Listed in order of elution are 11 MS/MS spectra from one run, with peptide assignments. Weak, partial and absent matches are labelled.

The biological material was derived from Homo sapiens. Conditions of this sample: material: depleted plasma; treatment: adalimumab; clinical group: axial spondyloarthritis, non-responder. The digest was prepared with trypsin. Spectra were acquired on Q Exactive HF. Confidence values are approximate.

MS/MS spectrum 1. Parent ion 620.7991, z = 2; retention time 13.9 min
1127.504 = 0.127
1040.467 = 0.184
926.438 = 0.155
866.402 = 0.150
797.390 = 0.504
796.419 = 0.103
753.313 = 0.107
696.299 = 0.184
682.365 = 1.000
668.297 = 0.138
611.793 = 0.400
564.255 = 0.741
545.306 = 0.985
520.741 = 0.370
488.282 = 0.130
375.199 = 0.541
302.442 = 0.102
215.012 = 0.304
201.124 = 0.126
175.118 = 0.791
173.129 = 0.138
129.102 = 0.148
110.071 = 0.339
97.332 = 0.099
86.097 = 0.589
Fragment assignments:
| m/z | ion |
|---|---|
| 86.097 | L/I immonium |
| 110.071 | H immonium |
| 173.129 | a2 |
| 175.118 | y1 |
| 201.124 | b2 |
| 375.199 | y3 |
| 488.282 | y4 |
| 520.741 | y9++ |
| 545.306 | y5 |
| 564.255 | y10++ |
| 611.793 | precursor-H2O++ |
| 668.297 | a6 |
| 682.365 | y6 |
| 696.299 | b6 |
| 753.313 | b7 |
| 797.390 | y7 |
| 866.402 | b8 |
| 926.438 | y8 |
| 1040.467 | y9 |
| 1127.504 | y10 |
Call: LSNEN[Deamidated]HGIAQ[Deamidated]R - near certain
Precursor error: -0.6 ppm
Share of listed intensity explained: 91%
Backbone bonds with an ion: 9 of 10
Neutral mass: 1239.584 Da

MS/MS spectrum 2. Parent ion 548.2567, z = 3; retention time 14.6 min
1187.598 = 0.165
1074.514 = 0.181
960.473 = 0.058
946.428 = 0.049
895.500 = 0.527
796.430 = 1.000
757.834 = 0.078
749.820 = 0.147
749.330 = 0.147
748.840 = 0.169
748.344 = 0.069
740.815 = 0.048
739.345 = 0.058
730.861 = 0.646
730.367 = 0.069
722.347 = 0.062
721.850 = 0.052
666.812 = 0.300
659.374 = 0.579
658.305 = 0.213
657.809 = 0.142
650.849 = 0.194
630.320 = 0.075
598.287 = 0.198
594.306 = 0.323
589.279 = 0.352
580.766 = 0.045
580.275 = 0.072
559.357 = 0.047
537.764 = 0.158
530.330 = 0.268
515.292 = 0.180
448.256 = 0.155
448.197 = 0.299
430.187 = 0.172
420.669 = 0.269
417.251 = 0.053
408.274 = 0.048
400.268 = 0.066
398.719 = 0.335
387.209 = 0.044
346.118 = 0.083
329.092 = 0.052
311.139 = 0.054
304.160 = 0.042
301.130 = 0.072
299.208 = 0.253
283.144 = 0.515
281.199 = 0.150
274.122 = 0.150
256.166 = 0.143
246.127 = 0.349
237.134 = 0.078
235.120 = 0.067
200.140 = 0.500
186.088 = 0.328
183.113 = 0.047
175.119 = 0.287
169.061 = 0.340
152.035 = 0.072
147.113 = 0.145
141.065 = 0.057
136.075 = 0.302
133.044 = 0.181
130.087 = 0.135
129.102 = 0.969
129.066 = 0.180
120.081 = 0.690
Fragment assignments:
| m/z | ion |
|---|---|
| 120.081 | F immonium |
| 129.102 | y1-H2O |
| 130.087 | y1-NH3 |
| 136.075 | Y immonium |
| 147.113 | y1 |
| 283.144 | a2 |
| 299.208 | internal-GKL |
| 311.139 | b2 |
| 420.669 | b6++ |
| 430.187 | b3-H2O |
| 448.197 | b3 |
| 559.357 | y5 |
| 589.279 | y10-H2O++ |
| 598.287 | y10++ |
| 657.809 | y11-H2O++ |
| 658.305 | y11-NH3++ |
| 666.812 | y11++ |
| 739.345 | y12-H2O++ |
| 748.344 | y12++ |
| 748.840 | b12++ |
Call: FYHPEKEDGKLNK plus a calcium ion in place of two protons (+37.947 Da), site not determined - very likely
Neutral mass: 1641.748 Da

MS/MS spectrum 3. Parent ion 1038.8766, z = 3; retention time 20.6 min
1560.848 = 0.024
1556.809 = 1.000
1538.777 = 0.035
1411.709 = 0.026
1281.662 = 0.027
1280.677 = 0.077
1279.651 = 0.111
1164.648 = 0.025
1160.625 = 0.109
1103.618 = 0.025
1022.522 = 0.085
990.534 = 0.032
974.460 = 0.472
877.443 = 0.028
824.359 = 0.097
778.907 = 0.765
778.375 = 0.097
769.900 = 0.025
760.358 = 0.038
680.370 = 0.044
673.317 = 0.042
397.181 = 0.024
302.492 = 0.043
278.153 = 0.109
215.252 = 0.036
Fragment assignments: nothing assigned
Call: unidentified
Neutral mass: 3113.608 Da

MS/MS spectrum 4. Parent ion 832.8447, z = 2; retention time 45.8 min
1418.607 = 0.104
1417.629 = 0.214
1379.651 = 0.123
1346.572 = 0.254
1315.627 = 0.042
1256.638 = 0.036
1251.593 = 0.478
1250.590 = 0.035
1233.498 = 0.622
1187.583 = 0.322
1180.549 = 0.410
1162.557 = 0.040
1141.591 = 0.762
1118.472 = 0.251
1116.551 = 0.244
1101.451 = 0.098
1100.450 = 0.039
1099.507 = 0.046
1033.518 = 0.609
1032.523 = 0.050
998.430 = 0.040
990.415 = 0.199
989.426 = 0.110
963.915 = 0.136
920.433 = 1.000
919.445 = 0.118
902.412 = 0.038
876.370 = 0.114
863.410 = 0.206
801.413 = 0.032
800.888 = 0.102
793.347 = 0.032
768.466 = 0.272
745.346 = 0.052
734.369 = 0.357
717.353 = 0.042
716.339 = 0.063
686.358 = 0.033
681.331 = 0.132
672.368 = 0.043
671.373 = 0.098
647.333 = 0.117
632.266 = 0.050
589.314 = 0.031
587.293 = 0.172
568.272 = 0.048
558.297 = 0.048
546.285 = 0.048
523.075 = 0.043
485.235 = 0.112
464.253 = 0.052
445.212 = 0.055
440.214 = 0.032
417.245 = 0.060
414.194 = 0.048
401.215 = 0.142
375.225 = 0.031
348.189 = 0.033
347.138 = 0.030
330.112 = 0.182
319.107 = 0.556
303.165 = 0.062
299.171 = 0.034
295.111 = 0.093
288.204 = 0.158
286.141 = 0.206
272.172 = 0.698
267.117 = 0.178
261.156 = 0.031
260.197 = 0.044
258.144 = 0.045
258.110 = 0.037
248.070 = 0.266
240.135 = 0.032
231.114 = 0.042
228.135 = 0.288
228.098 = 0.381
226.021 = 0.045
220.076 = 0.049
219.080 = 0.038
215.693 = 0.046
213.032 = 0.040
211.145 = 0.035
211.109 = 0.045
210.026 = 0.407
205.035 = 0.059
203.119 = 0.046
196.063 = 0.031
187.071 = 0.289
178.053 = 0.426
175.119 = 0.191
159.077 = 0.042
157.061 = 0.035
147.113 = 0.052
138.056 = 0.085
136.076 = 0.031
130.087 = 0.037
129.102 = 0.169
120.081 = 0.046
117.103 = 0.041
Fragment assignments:
| m/z | ion |
|---|---|
| 175.119 | y1 |
| 220.076 | a2 |
| 248.070 | b2 |
| 272.172 | y2 |
| 319.107 | b3 |
| 401.215 | y3 |
| 587.293 | y4 |
| 716.339 | y5 |
| 876.370 | y6 |
| 990.415 | y7 |
| 1100.450 | y8-H2O |
| 1101.451 | y8-NH3 |
| 1118.472 | y8 |
| 1233.498 | y9 |
| 1346.572 | y10 |
| 1417.629 | y11 |
Call: SC[Carbamidomethyl]ALDQNC[Carbamidomethyl]Q[Deamidated]WEPR - near certain
Precursor error: +1.8 ppm
Share of listed intensity explained: 27%
Backbone bonds with an ion: 11 of 12
Neutral mass: 1663.675 Da

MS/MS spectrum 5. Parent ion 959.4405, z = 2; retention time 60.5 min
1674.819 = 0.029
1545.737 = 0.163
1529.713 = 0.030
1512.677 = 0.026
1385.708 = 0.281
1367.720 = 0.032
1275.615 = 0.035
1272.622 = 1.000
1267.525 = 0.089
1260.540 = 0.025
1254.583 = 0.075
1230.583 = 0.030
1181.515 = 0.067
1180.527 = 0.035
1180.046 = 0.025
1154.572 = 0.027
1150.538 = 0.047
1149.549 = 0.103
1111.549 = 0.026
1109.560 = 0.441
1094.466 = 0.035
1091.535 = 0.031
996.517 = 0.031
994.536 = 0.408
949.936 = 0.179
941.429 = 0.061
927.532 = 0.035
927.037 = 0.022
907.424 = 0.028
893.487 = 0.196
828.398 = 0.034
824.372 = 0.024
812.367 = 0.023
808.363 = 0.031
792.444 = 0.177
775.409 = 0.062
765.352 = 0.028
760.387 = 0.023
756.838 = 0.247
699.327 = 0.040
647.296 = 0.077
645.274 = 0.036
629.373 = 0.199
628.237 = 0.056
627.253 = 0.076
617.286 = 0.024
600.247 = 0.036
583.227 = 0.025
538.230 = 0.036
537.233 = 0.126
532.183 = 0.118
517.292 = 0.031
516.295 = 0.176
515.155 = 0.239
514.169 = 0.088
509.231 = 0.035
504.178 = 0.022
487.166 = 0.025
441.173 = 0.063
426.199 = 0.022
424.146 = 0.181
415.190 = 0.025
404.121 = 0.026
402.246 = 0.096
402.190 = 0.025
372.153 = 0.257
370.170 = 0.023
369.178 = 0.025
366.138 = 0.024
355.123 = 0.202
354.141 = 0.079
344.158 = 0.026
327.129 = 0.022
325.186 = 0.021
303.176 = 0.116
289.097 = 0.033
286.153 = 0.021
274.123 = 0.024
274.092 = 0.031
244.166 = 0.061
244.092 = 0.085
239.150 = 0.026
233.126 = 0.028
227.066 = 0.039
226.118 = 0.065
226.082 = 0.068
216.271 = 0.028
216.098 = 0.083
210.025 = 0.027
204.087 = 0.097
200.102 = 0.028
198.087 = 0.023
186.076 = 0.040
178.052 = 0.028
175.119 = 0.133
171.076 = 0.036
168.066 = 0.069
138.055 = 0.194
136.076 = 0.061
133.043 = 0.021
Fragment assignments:
| m/z | ion |
|---|---|
| 133.043 | C(cam) immonium |
| 136.076 | Y immonium |
| 175.119 | y1 |
| 216.098 | a2 |
| 226.082 | b2-H2O |
| 227.066 | b2-NH3 |
| 244.092 | b2 |
| 274.123 | internal-C[Carbamidomethyl]I |
| 286.153 | y2-NH3 |
| 289.097 | internal-QC[Carbamidomethyl] |
| 303.176 | y2 |
| 344.158 | a3 |
| 354.141 | b3-H2O |
| 355.123 | b3-NH3 |
| 372.153 | b3 |
| 402.246 | y3 |
| 404.121 | internal-DQC[Carbamidomethyl] |
| 514.169 | b4-H2O |
| 515.155 | b4-NH3 |
| 516.295 | y4 |
| 532.183 | b4 |
| 627.253 | b5-H2O |
| 628.237 | b5-NH3 |
| 629.373 | y5 |
| 645.274 | b5 |
| 775.409 | y6-NH3 |
| 792.444 | y6 |
| 828.398 | y13-H2O++ |
| 893.487 | y7 |
| 949.936 | precursor-H2O++ |
| 994.536 | y8 |
| 1109.560 | y9 |
| 1272.622 | y10 |
| 1385.708 | y11 |
| 1545.737 | y12 |
Call: QDQC[Carbamidomethyl]IYN[Deamidated]TTYLNVQR isolated at M+1 - very likely
Share of listed intensity explained: 64%
Backbone bonds with an ion: 13 of 14
Neutral mass: 1916.866 Da (M+1 peak)

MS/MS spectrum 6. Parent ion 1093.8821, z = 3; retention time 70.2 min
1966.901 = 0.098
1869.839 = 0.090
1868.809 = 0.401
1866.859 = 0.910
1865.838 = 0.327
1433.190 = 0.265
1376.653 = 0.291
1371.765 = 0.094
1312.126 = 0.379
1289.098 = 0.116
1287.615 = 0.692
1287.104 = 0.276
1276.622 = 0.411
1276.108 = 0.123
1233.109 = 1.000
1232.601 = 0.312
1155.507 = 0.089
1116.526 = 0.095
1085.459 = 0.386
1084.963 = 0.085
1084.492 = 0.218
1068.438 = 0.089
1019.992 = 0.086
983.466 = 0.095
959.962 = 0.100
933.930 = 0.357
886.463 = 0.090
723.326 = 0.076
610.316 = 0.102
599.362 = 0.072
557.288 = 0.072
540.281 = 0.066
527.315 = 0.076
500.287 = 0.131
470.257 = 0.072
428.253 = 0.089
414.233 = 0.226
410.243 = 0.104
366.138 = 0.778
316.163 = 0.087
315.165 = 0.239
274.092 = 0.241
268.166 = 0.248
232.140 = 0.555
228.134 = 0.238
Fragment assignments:
| m/z | ion |
|---|---|
| 228.134 | internal-VQ |
| 232.140 | y2 |
| 268.166 | b3-H2O |
| 315.165 | internal-SVQ |
| 316.163 | internal-PAF |
| 414.233 | b4 |
| 470.257 | internal-VQLE |
| 500.287 | internal-PAFLA |
| 527.315 | b5 |
| 933.930 | y16++ |
| 983.466 | y17++ |
| 1084.492 | y9 |
| 1155.507 | y10 |
| 1233.109 | y22++ |
| 1276.622 | y23++ |
| 1312.126 | y24++ |
| 1376.653 | y25++ |
| 1433.190 | y26++ |
| 1866.859 | y16 |
Call: VSVQLEASPAFLAVPVEKEQ[Deamidated]APHC[Carbamidomethyl]IC[Carbamidomethyl]ANGR isolated at M+1 - very likely
Share of listed intensity explained: 54%
Backbone bonds with an ion: 10 of 29
Neutral mass: 3278.624 Da (M+1 peak)

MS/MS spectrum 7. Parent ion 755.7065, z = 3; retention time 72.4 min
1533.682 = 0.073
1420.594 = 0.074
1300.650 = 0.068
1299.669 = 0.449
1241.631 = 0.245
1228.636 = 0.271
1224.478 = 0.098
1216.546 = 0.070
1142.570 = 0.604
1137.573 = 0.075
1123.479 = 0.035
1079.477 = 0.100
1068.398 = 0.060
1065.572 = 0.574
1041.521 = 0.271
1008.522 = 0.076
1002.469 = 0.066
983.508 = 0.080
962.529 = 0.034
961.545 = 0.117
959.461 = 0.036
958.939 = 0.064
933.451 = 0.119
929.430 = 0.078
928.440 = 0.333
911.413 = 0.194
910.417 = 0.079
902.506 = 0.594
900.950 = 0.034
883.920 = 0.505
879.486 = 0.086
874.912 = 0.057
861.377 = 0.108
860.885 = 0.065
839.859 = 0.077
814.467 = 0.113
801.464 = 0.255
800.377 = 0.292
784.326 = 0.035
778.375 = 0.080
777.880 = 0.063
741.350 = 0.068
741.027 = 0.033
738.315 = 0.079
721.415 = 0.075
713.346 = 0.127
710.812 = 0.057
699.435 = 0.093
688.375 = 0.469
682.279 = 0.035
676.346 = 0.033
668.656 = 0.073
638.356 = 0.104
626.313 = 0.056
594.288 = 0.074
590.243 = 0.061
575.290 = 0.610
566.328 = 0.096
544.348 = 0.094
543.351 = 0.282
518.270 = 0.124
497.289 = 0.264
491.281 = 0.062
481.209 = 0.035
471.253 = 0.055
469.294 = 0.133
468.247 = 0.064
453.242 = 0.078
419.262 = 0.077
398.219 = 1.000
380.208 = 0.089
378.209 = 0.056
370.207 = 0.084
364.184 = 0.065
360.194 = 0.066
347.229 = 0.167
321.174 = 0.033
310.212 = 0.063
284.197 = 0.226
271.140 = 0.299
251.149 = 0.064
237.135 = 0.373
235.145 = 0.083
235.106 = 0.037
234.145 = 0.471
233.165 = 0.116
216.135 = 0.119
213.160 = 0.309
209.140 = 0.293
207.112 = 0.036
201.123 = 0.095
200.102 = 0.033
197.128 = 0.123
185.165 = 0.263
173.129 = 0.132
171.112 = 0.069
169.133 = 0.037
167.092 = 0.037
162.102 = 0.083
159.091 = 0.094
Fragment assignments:
| m/z | ion |
|---|---|
| 216.135 | y2-H2O |
| 233.165 | a2 |
| 234.145 | y2 |
| 347.229 | y3 |
| 380.208 | b3-H2O |
| 398.219 | b3 |
| 469.294 | a4 |
| 497.289 | b4 |
| 543.351 | y5 |
| 699.435 | y7 |
| 814.467 | y8 |
| 961.545 | y9 |
Call: FLHVPDTFEGHFDGVPVISK and an aluminium ion in place of three protons (+23.958 Da), position not fixed by the fragments - toss-up
Neutral mass: 2264.098 Da

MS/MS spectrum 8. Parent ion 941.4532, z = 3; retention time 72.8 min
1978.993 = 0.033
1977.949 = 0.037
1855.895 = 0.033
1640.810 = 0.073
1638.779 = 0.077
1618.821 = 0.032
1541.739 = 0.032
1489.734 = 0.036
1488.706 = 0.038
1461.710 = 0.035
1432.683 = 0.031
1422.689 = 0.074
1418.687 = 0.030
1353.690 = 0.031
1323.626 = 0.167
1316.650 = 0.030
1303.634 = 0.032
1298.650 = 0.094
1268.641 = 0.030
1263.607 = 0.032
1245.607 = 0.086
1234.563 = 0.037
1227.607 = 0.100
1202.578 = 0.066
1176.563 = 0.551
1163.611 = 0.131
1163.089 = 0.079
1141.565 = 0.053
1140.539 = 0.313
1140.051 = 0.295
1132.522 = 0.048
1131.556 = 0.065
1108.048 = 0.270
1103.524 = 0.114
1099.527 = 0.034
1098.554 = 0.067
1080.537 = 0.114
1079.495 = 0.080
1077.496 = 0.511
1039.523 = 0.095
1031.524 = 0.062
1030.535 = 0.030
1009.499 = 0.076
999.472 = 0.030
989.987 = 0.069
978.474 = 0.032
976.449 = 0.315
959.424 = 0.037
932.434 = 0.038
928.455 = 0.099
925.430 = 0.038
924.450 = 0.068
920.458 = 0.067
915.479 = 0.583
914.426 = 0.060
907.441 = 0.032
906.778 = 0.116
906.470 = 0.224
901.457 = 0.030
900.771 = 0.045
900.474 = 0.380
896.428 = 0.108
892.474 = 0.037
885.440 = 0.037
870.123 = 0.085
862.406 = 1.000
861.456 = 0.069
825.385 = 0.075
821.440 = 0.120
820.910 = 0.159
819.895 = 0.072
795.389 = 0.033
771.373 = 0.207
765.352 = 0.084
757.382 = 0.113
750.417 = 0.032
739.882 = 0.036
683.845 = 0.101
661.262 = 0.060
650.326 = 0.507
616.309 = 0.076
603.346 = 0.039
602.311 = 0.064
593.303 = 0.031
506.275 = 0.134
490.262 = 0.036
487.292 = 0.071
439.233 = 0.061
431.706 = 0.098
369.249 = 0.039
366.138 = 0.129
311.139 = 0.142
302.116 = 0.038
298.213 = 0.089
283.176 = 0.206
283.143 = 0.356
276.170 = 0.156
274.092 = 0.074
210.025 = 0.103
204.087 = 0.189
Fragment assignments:
| m/z | ion |
|---|---|
| 283.143 | a2 |
| 283.176 | internal-KPG |
| 311.139 | b2 |
| 431.706 | y8++ |
| 439.233 | b3 |
| 506.275 | y4 |
| 593.303 | b5 |
| 650.326 | y6 |
| 765.352 | y7 |
| 862.406 | y8 |
| 959.424 | y9-NH3 |
| 976.449 | y9 |
| 1077.496 | y10 |
| 1176.563 | y11 |
| 1234.563 | b22-NH3++ |
| 1323.626 | y12 |
| 1422.689 | y13 |
| 1618.821 | y15-CH4SO |
Call: YFKPGM[Carbamidomethyl]PFDLM[Oxidation]VFVTNPDGSPAYR - toss-up; else YFKPGMPFD[Carbamidomethyl]LM[Oxidation]VFVTNPDGSPAYR - long shot
Same sequence; the site is what is uncertain.
Neutral mass: 2821.338 Da

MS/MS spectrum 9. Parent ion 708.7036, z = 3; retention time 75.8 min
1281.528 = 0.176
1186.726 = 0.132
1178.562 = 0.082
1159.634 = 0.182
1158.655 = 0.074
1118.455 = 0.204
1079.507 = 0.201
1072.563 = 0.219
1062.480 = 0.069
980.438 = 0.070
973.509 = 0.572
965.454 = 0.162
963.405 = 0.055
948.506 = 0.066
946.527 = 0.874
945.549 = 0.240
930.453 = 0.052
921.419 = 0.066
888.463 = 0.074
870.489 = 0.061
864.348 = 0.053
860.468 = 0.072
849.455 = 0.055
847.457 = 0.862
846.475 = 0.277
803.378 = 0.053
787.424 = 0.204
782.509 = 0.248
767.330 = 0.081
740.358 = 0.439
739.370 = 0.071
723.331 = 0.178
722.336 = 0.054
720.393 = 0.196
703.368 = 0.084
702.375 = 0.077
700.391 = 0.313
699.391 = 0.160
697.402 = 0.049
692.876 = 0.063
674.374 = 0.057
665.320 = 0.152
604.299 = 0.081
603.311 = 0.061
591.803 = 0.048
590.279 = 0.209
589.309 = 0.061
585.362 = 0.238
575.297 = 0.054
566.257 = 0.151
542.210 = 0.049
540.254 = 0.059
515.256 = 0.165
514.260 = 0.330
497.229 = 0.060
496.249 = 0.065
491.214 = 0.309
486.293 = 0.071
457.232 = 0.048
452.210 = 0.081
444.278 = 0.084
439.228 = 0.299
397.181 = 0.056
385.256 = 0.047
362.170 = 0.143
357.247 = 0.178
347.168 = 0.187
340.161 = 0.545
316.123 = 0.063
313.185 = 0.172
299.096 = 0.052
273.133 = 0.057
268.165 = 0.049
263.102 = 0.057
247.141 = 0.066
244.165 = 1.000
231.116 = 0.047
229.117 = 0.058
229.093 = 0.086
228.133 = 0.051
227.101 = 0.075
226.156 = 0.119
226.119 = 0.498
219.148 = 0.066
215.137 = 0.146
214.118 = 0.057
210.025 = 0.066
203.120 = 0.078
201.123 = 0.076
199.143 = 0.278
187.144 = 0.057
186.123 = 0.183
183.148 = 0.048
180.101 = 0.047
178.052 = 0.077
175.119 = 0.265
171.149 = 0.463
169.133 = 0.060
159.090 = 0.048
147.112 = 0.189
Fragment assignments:
| m/z | ion |
|---|---|
| 147.112 | y1 |
| 171.149 | a2 |
| 186.123 | internal-VN-CO |
| 199.143 | b2 |
| 201.123 | internal-VQ[Deamidated]-CO |
| 214.118 | internal-VN |
| 226.119 | internal-PQ |
| 226.156 | y2-H2O |
| 227.101 | internal-PQ[Deamidated] |
| 229.093 | internal-NN |
| 229.117 | internal-VQ[Deamidated] |
| 244.165 | y2 |
| 263.102 | internal-FD |
| 313.185 | b3 |
| 316.123 | internal-NNS |
| 340.161 | internal-PQN |
| 357.247 | y3 |
| 362.170 | internal-VFD |
| 439.228 | internal-PQNV |
| 452.210 | internal-PQ[Deamidated]PQ |
| 457.232 | internal-DVQ[Deamidated]I |
| 486.293 | y4 |
| 491.214 | internal-FDVQ[Deamidated] |
| 496.249 | b5-H2O |
| 497.229 | b5-NH3 |
| 514.260 | b5 |
| 566.257 | internal-PQ[Deamidated]PQN |
| 585.362 | y5 |
| 665.320 | internal-PQ[Deamidated]PQNV |
| 692.876 | y12++ |
| 700.391 | y6 |
| 722.336 | b7-H2O |
| 723.331 | b7-NH3 |
| 740.358 | b7 |
| 847.457 | y7 |
| 849.455 | y15++ |
| 946.527 | y8 |
| 965.454 | b9 |
| 1062.480 | b10-NH3 |
| 1079.507 | b10 |
| 1159.634 | y10 |
| 1178.562 | b11 |
Call: VVNNSPQ[Deamidated]PQNVVFDVQ[Deamidated]IPK - very likely
Precursor error: -0.4 ppm
Share of listed intensity explained: 61%
Backbone bonds with an ion: 15 of 18
Neutral mass: 2123.089 Da

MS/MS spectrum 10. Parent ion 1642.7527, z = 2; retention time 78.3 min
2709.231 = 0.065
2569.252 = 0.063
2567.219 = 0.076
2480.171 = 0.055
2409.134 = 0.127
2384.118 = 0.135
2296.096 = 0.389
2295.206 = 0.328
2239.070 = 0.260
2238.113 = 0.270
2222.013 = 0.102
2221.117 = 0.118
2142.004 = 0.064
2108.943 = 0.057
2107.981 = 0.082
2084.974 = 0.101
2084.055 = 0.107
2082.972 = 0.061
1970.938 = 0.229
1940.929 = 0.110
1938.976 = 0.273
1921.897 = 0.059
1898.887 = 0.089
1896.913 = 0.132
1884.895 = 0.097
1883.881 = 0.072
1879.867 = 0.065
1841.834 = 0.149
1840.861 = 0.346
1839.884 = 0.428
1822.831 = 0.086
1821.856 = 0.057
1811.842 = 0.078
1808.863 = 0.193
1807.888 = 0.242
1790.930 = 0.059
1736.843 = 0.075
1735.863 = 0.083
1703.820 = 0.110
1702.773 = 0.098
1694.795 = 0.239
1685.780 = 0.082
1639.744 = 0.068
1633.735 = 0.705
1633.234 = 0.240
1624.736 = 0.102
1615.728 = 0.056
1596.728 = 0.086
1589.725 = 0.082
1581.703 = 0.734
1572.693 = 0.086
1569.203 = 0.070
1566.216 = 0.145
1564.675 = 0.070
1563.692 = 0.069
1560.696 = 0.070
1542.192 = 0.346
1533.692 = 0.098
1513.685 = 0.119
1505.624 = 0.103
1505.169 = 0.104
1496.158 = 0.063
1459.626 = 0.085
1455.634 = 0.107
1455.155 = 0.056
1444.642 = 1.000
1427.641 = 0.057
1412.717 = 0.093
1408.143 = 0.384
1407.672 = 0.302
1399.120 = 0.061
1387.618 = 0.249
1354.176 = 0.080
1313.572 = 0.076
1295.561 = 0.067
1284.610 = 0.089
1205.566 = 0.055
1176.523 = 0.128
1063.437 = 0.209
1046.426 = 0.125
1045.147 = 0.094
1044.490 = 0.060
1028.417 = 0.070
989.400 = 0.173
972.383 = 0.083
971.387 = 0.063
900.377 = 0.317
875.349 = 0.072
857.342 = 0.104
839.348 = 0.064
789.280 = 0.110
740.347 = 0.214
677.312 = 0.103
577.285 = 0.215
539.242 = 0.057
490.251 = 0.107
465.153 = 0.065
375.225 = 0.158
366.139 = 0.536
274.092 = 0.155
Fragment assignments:
| m/z | ion |
|---|---|
| 375.225 | y3 |
| 490.251 | y4 |
| 539.242 | b6-NH3 |
| 577.285 | y5 |
| 740.347 | y6 |
| 857.342 | b9-NH3 |
| 900.377 | y7 |
| 971.387 | b10-H2O |
| 972.383 | b10-NH3 |
| 989.400 | b10 |
| 1028.417 | b11-H2O |
| 1046.426 | b11 |
| 1063.437 | y8 |
| 1176.523 | y9 |
| 1205.566 | y21++ |
| 1284.610 | y23++ |
| 1295.561 | b14-H2O |
| 1313.572 | b14 |
| 1387.618 | y11 |
| 1399.120 | y25-H2O++ |
| 1408.143 | y25++ |
| 1444.642 | y12 |
| 1455.155 | b27++ |
| 1459.626 | b15-NH3 |
| 1496.158 | b28-NH3++ |
| 1505.169 | y27-NH3++ |
| 1513.685 | y27++ |
| 1533.692 | y28-NH3++ |
| 1542.192 | y28++ |
| 1560.696 | b29-NH3++ |
| 1563.692 | y13-H2O |
| 1564.675 | y13-NH3 |
| 1569.203 | b29++ |
| 1572.693 | b16-NH3 |
| 1581.703 | y13 |
| 1589.725 | b16 |
| 1633.234 | precursor-H2O++ |
| 1633.735 | precursor-NH3++ |
| 1685.780 | b17-NH3 |
| 1694.795 | y14 |
| 1807.888 | y15 |
| 1821.856 | b18-H2O |
| 1822.831 | b18-NH3 |
| 1839.884 | b18 |
| 1879.867 | b19-NH3 |
| 1896.913 | b19 |
| 1970.938 | y16 |
| 2107.981 | b21 |
| 2238.113 | y19 |
| 2384.118 | b23 |
Call: SLGPNSC[Carbamidomethyl]SAN[Deamidated]GPGLYLIHGPNLYC[Carbamidomethyl]YSDVEK isolated at M+1 - very likely
Share of listed intensity explained: 59%
Backbone bonds with an ion: 21 of 29
Neutral mass: 3283.491 Da (M+1 peak)

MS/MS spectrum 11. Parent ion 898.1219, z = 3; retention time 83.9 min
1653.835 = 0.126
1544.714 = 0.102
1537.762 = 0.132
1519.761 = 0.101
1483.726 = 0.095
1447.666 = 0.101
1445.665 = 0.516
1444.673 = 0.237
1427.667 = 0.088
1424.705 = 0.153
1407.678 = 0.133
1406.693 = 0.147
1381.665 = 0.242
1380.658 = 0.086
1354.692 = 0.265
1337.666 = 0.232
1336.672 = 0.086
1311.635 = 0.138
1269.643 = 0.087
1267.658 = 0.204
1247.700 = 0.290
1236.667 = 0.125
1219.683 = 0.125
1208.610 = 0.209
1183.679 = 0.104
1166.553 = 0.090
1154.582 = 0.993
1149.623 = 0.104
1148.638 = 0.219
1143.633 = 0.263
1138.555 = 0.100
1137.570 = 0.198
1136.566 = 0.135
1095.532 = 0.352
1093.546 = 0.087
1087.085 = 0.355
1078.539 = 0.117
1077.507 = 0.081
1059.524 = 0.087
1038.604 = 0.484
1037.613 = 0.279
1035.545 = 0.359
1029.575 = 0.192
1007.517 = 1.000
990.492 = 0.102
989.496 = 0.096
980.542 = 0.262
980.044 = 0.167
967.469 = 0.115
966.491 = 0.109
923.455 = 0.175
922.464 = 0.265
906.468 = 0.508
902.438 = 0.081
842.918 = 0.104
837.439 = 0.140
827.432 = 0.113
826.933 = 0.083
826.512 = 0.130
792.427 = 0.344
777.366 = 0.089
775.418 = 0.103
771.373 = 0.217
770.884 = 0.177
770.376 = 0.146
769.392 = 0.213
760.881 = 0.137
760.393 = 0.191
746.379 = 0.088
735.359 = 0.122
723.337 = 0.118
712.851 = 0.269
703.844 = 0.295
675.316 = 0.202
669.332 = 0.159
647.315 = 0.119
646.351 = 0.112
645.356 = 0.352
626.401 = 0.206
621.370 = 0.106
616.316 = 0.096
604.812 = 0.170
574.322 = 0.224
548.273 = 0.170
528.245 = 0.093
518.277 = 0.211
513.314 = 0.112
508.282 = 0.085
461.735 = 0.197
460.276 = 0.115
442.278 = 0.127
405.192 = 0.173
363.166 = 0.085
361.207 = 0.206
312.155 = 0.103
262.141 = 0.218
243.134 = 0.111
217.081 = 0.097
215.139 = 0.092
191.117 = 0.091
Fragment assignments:
| m/z | ion |
|---|---|
| 215.139 | internal-LT |
| 217.081 | internal-TD |
| 243.134 | internal-EL |
| 262.141 | y2 |
| 361.207 | y3 |
| 363.166 | internal-FTN |
| 460.276 | y4 |
| 508.282 | b4 |
| 548.273 | b9++ |
| 574.322 | y5 |
| 604.812 | b10++ |
| 621.370 | b5 |
| 645.356 | y6 |
| 669.332 | b11++ |
| 703.844 | b12-H2O++ |
| 712.851 | b12++ |
| 760.393 | b13-H2O++ |
| 760.881 | b13-NH3++ |
| 769.392 | b13++ |
| 792.427 | y7 |
| 837.439 | b7 |
| 842.918 | b14++ |
| 906.468 | y8 |
| 966.491 | b8 |
| 989.496 | y9-H2O |
| 990.492 | y9-NH3 |
| 1007.517 | y9 |
| 1059.524 | b18++ |
| 1077.507 | b9-H2O |
| 1095.532 | b9 |
| 1136.566 | y10-H2O |
| 1137.570 | y10-NH3 |
| 1154.582 | y10 |
| 1208.610 | b10 |
| 1267.658 | y11 |
| 1336.672 | y12-H2O |
| 1337.666 | b11 |
| 1354.692 | y12 |
| 1406.693 | b12-H2O |
| 1407.678 | b12-NH3 |
| 1424.705 | b12 |
| 1483.726 | y13 |
| 1519.761 | b13-H2O |
| 1537.762 | b13 |
Call: LKHELTDEELQ[Deamidated]SLFTNFANVVDK isolated at M+1 - very likely
Share of listed intensity explained: 50%
Backbone bonds with an ion: 17 of 22
Neutral mass: 2691.344 Da (M+1 peak)